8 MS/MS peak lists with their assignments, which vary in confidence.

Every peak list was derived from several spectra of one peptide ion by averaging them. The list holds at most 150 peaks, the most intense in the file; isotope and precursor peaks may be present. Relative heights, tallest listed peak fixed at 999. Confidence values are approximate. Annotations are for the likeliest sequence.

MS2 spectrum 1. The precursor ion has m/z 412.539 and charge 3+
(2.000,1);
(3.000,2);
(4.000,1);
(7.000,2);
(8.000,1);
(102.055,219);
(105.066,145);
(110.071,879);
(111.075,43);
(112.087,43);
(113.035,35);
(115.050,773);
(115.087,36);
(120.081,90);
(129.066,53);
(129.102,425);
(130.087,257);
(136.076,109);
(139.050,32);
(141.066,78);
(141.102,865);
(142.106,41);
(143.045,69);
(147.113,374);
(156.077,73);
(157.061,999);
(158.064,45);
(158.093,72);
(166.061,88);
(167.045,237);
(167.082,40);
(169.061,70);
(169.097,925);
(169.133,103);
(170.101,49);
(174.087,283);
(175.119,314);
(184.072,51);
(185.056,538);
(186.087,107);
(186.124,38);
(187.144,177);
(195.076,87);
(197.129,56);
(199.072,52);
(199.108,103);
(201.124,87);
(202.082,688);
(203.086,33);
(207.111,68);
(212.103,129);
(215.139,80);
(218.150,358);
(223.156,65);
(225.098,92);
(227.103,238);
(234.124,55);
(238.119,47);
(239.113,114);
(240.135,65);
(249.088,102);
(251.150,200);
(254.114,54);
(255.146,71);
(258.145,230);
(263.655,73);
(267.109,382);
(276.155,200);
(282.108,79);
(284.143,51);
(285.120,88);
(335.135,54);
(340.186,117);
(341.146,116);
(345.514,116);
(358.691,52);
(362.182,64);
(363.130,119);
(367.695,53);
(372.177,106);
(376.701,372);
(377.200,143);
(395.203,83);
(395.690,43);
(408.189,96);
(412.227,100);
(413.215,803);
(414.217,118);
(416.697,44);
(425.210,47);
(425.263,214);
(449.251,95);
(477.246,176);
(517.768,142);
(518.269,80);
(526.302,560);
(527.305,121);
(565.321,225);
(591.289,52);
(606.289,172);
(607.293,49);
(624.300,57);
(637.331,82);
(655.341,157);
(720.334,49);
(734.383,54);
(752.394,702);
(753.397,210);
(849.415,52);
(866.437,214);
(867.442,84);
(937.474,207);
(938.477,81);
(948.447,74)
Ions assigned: 102.055 is imm E | 110.071 is imm H | 111.075 is imm H 13C | 129.102 is y1-H2O | 130.087 is y1-NH3 | 147.113 is y1 | 174.087 is a2 | 184.072 is b2-H2O | 185.056 is b2-NH3 | 202.082 is b2 | 203.086 is b2 13C | 207.111 is y3++ | 258.145 is y2-H2O | 263.655 is y4++ | 276.155 is y2 | 282.108 is b3-NH3 | 340.186 is int PEI | 341.146 is int NPE | 345.514 is y9+++ | 367.695 is y6-H2O++ | 376.701 is y6++ | 377.200 is y6++ 13C | 395.203 is y3-H2O | 425.210 is y7-NH3++ | 477.246 is int PEIH | 517.768 is y9++ | 518.269 is y9++ 13C | 526.302 is y4 | 527.305 is y4 13C | 606.289 is int PEIHE | 607.293 is int PEIHE 13C | 637.331 is y5-H2O | 655.341 is y5 | 734.383 is y6-H2O | 752.394 is y6 | 753.397 is y6 13C | 849.415 is y7-NH3 | 866.437 is y7 | 867.442 is y7 13C | 937.474 is y8 | 938.477 is y8 13C
Possible identities:
#1 SNPANPEIHEK [almost certain]
Explained intensity: 45%; Bonds covered: 9 of 10; Order not shown by the fragments: S1-N2

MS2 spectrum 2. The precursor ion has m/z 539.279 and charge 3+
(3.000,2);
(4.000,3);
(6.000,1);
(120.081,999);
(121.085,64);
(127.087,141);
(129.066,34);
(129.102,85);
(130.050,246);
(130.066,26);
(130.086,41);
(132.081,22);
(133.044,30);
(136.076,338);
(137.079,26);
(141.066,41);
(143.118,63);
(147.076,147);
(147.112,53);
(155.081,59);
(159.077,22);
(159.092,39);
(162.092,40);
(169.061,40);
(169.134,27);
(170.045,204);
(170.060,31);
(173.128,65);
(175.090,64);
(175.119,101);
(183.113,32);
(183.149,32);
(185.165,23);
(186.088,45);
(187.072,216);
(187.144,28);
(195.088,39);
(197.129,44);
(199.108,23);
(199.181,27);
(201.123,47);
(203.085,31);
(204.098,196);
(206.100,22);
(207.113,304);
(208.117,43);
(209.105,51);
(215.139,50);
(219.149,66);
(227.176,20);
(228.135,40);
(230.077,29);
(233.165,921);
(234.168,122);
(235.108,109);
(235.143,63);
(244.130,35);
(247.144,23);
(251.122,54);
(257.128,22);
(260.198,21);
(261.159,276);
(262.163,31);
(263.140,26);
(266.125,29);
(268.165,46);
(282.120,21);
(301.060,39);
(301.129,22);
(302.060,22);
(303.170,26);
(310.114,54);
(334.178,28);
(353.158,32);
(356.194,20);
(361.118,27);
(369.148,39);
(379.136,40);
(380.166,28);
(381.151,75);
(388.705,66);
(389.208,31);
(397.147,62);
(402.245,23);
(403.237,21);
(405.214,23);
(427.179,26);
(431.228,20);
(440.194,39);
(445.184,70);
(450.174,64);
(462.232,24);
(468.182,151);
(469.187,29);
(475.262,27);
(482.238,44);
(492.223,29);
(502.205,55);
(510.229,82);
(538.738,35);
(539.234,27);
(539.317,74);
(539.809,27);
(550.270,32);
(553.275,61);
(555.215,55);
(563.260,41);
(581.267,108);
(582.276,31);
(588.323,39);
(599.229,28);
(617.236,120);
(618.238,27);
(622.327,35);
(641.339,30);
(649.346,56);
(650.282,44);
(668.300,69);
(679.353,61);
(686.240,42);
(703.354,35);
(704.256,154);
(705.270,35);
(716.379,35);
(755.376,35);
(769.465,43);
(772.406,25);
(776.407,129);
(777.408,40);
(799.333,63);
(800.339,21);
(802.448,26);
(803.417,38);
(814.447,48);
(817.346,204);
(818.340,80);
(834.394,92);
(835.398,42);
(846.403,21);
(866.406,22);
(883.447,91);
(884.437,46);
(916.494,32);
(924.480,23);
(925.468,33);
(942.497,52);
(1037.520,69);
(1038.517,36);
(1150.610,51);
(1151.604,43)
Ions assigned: 120.081 is imm F | 121.085 is imm F 13C | 129.066 is y1-H2O | 130.050 is y1-NH3 | 136.076 is imm Y | 137.079 is imm Y 13C | 147.076 is y1 | 186.088 is y2-H2O | 187.072 is y2-NH3 | 204.098 is y2 | 207.113 is a2 | 208.117 is a2 13C | 235.108 is b2 | 268.165 is int PGL | 303.170 is y3 | 334.178 is b3 | 380.166 is int HNQ | 405.214 is b4 | 431.228 is int PGLY | 482.238 is b9-NH3++ | 641.339 is b6 | 716.379 is y7-NH3 | 755.376 is b7 | 866.406 is b8-NH3 | 883.447 is b8 | 884.437 is b8 13C | 1037.520 is b10 | 1038.517 is b10 13C | 1150.610 is b11 | 1151.604 is b11 13C
Possible identities:
#1 SFVAVHNQPGLYVGQ [almost certain]
Explained intensity: 33%; Bonds covered: 11 of 14; Order not shown by the fragments: S1-F2, V5-H6, P9-G10

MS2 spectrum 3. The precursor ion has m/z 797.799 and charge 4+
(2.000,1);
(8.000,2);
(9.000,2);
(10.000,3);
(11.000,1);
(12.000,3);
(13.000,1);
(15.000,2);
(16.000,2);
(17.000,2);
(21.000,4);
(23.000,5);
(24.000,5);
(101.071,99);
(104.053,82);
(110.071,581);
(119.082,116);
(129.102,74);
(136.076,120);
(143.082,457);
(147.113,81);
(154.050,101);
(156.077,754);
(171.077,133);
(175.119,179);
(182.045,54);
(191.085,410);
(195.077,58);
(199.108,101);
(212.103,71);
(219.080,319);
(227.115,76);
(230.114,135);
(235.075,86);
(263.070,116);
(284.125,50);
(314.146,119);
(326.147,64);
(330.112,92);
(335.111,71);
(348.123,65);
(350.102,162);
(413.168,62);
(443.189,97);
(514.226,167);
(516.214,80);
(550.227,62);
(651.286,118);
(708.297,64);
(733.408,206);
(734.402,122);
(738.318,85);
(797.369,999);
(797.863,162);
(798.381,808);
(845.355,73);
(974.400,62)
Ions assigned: 101.071 is imm Q | 104.053 is imm M | 110.071 is imm H | 156.077 is y1 | 171.077 is b2-CH4SO | 227.115 is y2 | 235.075 is b2 | 284.125 is int PEG | 314.146 is y3 | 326.147 is y6++ | 330.112 is int DMT-H2O | 348.123 is int DMT | 350.102 is b3 | 413.168 is int PEGE | 443.189 is y4 | 514.226 is y5 | 550.227 is int PEGEH | 651.286 is y6 | 738.318 is y7
Possible identities:
#1 SM[+15.9949]DMTQPEGEHSAHEGMEGM[+15.9949]DMSHAESAH [less likely]
#2 SM[+15.9949]DMTQPEGEHSAHEGM[+15.9949]EGMDMSHAESAH [less likely]
#3 SM[+15.9949]DM[+15.9949]TQPEGEHSAHEGMEGMDMSHAESAH [less likely]
#4 SM[+15.9949]DMTQPEGEHSAHEGMEGMDM[+15.9949]SHAESAH [less likely]
The doubt is over which residue is modified.

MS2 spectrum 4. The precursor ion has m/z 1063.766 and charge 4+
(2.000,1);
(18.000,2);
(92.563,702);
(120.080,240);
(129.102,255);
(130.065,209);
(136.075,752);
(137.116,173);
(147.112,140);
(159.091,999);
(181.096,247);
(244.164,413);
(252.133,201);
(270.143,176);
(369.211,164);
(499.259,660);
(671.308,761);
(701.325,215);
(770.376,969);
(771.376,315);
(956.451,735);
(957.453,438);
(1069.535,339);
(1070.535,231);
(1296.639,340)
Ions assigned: 120.080 is imm F | 129.102 is y1-H2O | 136.075 is imm Y | 147.112 is y1 | 159.091 is imm W | 244.164 is y2 | 252.133 is int PTA-H2O | 270.143 is int PTA | 369.211 is int PTAV | 499.259 is b5 | 671.308 is b7 | 701.325 is y6 | 770.376 is b8 | 771.376 is b8 13C | 956.451 is b9 | 957.453 is b9 13C | 1069.535 is b10 | 1070.535 is b10 13C | 1296.639 is y22++
Possible identities:
#1 RLGGN[+0.9840]GDVWLNANEYPTAVEFQLTQQTLN[+0.9840]RYPECQPK [more likely than not]
#2 RLGGN[+0.9840]GDVWLNAN[+0.9840]EYPTAVEFQLTQQTLNRYPECQPK [less likely]
#3 RLGGN[+0.9840]GDVWLN[+0.9840]ANEYPTAVEFQLTQQTLNRYPECQPK [less likely]
The doubt is over which residue is modified.

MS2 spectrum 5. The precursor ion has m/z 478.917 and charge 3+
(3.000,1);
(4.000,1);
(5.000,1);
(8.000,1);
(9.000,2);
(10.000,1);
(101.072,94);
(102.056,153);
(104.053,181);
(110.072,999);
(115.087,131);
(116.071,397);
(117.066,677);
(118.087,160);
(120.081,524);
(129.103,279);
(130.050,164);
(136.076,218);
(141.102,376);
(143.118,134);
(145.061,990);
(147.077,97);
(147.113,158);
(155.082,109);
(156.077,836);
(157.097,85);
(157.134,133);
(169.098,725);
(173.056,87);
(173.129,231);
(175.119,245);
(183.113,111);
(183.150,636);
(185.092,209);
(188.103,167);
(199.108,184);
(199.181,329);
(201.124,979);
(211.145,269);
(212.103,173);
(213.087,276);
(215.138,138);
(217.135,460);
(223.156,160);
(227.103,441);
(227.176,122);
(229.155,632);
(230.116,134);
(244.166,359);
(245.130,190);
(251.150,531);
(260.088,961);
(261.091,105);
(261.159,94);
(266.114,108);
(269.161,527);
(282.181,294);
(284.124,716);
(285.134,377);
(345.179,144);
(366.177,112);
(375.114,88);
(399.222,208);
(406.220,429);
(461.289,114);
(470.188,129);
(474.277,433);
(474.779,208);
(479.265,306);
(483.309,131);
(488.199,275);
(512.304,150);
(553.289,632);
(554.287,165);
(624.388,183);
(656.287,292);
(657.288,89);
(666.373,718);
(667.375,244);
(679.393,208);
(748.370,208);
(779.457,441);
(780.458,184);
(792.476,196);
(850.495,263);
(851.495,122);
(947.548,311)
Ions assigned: 110.072 is imm H | 117.066 is a2 | 120.081 is imm F | 141.102 is int PA-CO | 145.061 is b2 | 156.077 is y1 | 169.098 is int PA | 173.056 is int GD | 185.092 is int DP-CO | 199.181 is int II-CO | 213.087 is int DP | 227.176 is int II | 251.150 is y2-H2O | 260.088 is b3 | 261.091 is b3 13C | 261.159 is int IF | 269.161 is y2 | 282.181 is int PAI | 284.124 is int DPA | 285.134 is int FH | 406.220 is y3 | 470.188 is b5-H2O | 474.277 is y8++ | 474.779 is y8++ 13C | 488.199 is b5 | 553.289 is y4 | 554.287 is y4 13C | 656.287 is b7 | 657.288 is b7 13C | 666.373 is y5 | 667.375 is y5 13C | 679.393 is int PAIIFH | 779.457 is y6 | 780.458 is y6 13C | 850.495 is y7 | 851.495 is y7 13C | 947.548 is y8
Possible identities:
#1 SGDIDPAIIFHLH [almost certain]
Explained intensity: 60%; Bonds covered: 10 of 12; Order not shown by the fragments: S1-G2, I4-D5

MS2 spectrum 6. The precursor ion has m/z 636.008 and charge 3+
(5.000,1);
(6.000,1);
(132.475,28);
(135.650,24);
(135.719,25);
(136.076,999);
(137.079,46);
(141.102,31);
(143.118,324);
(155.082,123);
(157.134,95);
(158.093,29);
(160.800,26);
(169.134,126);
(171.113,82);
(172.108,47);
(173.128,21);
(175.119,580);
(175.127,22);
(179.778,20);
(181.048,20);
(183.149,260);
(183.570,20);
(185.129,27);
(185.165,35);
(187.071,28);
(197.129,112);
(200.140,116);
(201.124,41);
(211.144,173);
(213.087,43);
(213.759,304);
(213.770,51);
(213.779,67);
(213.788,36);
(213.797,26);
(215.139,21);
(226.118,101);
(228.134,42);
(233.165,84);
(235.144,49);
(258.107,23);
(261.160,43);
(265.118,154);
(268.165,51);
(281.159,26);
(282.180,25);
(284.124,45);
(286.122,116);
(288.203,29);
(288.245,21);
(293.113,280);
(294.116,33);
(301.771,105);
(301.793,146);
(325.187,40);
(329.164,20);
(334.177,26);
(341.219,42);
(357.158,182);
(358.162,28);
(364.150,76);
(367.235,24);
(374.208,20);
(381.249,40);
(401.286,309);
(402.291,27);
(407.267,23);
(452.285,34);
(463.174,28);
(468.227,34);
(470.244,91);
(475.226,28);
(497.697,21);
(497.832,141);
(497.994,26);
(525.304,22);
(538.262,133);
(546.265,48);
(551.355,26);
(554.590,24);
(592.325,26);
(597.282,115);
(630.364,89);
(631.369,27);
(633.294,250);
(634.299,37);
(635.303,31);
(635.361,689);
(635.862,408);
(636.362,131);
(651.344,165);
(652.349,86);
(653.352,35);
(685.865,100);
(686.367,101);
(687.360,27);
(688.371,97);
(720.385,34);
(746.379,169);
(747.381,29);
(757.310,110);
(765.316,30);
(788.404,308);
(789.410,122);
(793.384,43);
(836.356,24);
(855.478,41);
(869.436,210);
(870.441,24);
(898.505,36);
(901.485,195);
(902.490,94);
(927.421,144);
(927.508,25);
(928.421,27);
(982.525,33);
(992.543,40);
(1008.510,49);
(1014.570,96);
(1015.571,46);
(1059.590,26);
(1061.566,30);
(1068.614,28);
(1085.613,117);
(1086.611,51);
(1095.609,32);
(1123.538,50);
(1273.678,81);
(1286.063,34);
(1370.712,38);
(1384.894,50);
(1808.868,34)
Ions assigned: 136.076 is imm Y | 137.079 is imm Y 13C | 158.093 is y1-NH3 | 173.128 is a2 | 175.119 is y1 | 201.124 is b2 | 265.118 is y5-NH3++ | 341.219 is int QLV | 374.208 is int PIY | 475.226 is y4 | 525.304 is b5-CH4SO | 546.265 is y5 | 633.294 is y6 | 634.299 is y6 13C | 635.303 is y6 13C2 | 688.371 is b6 | 746.379 is y7 | 747.381 is y7 13C | 898.505 is b8 | 901.485 is y16-NH3++ | 1008.510 is y9 | 1061.566 is b9
Possible identities:
#1 SLM[+15.9949]QLVPIYVLSANGER [almost certain]
Explained intensity: 25%; Bonds covered: 9 of 16; Order not shown by the fragments: S1-L2, M3-V6, P7-I8, N14-E16

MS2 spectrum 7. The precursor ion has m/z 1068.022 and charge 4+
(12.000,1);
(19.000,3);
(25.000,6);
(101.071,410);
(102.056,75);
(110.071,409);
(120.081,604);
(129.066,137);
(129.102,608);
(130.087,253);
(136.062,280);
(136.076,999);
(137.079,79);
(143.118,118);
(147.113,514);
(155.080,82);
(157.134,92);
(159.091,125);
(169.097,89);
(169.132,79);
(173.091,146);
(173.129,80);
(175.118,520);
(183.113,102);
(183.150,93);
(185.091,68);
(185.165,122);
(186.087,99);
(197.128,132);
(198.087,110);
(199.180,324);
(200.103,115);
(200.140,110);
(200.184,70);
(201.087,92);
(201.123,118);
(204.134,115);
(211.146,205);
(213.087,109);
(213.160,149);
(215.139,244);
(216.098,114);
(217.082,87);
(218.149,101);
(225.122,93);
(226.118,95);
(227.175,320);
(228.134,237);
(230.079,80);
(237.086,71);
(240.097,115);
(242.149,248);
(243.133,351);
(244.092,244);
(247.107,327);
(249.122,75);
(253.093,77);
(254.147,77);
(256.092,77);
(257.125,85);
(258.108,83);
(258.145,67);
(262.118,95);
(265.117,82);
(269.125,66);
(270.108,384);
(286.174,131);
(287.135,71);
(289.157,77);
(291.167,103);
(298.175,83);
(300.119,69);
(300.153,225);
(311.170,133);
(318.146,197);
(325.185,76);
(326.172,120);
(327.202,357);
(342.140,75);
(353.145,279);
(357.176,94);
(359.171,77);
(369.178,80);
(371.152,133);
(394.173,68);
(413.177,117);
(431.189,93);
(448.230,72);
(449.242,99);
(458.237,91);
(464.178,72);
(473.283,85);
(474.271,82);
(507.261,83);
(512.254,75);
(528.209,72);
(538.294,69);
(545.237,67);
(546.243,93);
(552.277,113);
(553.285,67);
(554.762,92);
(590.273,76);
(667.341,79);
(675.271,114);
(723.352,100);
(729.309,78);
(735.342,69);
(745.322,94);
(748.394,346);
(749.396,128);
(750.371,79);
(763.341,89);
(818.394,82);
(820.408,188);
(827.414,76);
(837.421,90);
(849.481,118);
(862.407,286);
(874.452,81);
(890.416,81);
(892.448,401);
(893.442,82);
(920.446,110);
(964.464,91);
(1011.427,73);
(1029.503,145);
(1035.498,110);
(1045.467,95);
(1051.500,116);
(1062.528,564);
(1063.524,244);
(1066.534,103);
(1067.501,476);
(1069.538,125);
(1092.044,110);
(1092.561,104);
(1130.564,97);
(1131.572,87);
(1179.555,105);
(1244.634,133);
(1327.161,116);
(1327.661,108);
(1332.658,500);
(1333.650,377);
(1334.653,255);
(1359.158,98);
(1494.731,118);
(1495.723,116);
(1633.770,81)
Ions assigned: 101.071 is imm Q | 102.056 is imm E | 110.071 is imm H | 120.081 is imm F | 129.102 is y1-H2O | 130.087 is y1-NH3 | 136.076 is imm Y | 137.079 is imm Y 13C | 147.113 is y1 | 204.134 is y2 | 269.125 is int SQA-H2O | 270.108 is int PGD | 286.174 is int TAL | 287.135 is int SQA | 291.167 is y3 | 300.153 is int N[+0.9840]LA | 311.170 is int PVN | 318.146 is int LGM[+15.9949] | 326.172 is y6++ | 342.140 is b4-H2O | 371.152 is int PGDT | 413.177 is b5-H2O | 431.189 is b5 | 449.242 is int YTAL | 458.237 is int PVNF | 528.209 is b6-NH3 | 545.237 is b6 | 552.277 is y5 | 553.285 is y5 13C | 675.271 is b7-NH3 | 735.342 is a8 | 745.322 is b8-H2O | 748.394 is y7 | 749.396 is y7 13C | 763.341 is b8 | 818.394 is y8-NH3 | 862.407 is b9 | 874.452 is y9-H2O | 892.448 is y9 | 893.442 is y9 13C | 1029.503 is y10 | 1130.564 is y11 | 1131.572 is y11 13C | 1179.555 is b12-H2O | 1327.161 is y27-CH4SO++ | 1327.661 is y27-CH4SO++ 13C | 1359.158 is y27++ | 1494.731 is y15 | 1495.723 is y15 13C
Possible identities:
#1 SGSQANFAVYTALLEPGDTVLGM[+15.9949]N[+0.9840]LAHGGHLTHGSPVNFSGK [highly likely]
Explained intensity: 40%; Bonds covered: 15 of 41; Order not shown by the fragments: S1-A5, F7-A8, Y10-E15, P16-H27, G28-L31, G34-S35, N38-F39

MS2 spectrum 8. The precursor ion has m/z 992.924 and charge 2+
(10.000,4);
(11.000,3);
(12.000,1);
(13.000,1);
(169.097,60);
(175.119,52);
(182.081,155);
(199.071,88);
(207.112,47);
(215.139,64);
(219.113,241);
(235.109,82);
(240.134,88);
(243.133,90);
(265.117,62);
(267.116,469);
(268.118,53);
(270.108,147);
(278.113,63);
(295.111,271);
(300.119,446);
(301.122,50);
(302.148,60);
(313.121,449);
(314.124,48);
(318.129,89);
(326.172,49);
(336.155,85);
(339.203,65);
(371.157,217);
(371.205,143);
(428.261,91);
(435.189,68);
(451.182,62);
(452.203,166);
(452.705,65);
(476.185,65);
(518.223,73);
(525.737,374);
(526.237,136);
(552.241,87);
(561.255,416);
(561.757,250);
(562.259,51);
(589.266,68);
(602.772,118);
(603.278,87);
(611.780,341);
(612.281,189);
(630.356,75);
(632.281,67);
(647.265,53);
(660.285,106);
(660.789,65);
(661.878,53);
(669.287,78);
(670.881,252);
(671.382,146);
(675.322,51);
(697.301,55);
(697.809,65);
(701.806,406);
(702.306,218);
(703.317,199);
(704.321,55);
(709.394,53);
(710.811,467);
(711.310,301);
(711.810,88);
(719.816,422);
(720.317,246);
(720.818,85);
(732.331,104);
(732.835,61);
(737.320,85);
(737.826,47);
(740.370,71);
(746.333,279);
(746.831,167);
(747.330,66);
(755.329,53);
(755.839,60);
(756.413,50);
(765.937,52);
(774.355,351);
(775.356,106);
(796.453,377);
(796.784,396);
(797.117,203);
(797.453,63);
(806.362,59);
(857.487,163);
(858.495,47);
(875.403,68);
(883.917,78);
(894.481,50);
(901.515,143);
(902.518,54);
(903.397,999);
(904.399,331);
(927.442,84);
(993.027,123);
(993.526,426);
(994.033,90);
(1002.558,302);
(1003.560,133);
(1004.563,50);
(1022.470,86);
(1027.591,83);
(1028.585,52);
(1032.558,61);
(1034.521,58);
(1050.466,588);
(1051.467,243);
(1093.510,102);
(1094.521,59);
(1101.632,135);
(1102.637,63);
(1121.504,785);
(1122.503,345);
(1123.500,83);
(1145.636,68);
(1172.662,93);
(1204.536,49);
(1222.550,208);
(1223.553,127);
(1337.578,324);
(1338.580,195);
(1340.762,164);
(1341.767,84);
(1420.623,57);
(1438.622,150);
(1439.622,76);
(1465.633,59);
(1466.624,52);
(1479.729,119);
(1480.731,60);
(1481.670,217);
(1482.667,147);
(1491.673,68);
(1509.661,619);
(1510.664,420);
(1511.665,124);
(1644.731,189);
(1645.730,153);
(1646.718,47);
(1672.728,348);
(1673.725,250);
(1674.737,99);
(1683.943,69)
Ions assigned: 182.081 is y1 | 207.112 is int AY-CO | 219.113 is int FA | 235.109 is int AY | 295.111 is y2-H2O | 300.119 is int TDT-H2O | 301.122 is int TDT-H2O 13C | 313.121 is y2 | 314.124 is y2 13C | 318.129 is int TDT | 336.155 is int TAY | 371.205 is b3 | 435.189 is int FATD | 451.182 is int DTAY | 452.203 is b8++ | 452.705 is b8++ 13C | 476.185 is y3 | 525.737 is b9++ | 526.237 is b9++ 13C | 561.255 is b10++ | 561.757 is b10++ 13C | 562.259 is b10++ 13C2 | 602.772 is b11-H2O++ | 603.278 is b11-H2O++ 13C | 611.780 is b11++ | 612.281 is b11++ 13C | 632.281 is b5 | 660.285 is b12-H2O++ | 660.789 is b12-H2O++ 13C | 669.287 is b12++ | 710.811 is b13-H2O++ | 711.310 is b13-H2O++ 13C | 711.810 is b13-H2O++ 13C2 | 719.816 is b13++ | 720.317 is b13++ 13C | 720.818 is b13++ 13C2 | 746.333 is b14-H2O++ | 746.831 is b14-H2O++ 13C | 747.330 is b14-H2O++ 13C2 | 755.329 is b14++ | 755.839 is b14++ 13C | 774.355 is b7 | 775.356 is b7 13C | 875.403 is a8 | 903.397 is b8 | 904.399 is b8 13C | 1022.470 is a9 | 1050.466 is b9 | 1051.467 is b9 13C | 1093.510 is a10 | 1094.521 is a10 13C | 1121.504 is b10 | 1122.503 is b10 13C | 1123.500 is b10 13C2 | 1204.536 is b11-H2O | 1222.550 is b11 | 1223.553 is b11 13C | 1337.578 is b12 | 1338.580 is b12 13C | 1420.623 is b13-H2O | 1438.622 is b13 | 1439.622 is b13 13C | 1481.670 is a14 | 1482.667 is a14 13C | 1509.661 is b14 | 1510.664 is b14 13C | 1511.665 is b14 13C2 | 1644.731 is a15 | 1645.730 is a15 13C | 1646.718 is a15 13C2 | 1672.728 is b15 | 1673.725 is b15 13C | 1674.737 is b15 13C2
Possible identities:
#1 RVDTC[+57.0215]AAEFATDTAYMY [almost certain]
Explained intensity: 65%; Bonds covered: 12 of 16; Order not shown by the fragments: R1-D3, T4-C5

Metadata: This one is from Escherichia coli. MS2 fragmentation method: HCD.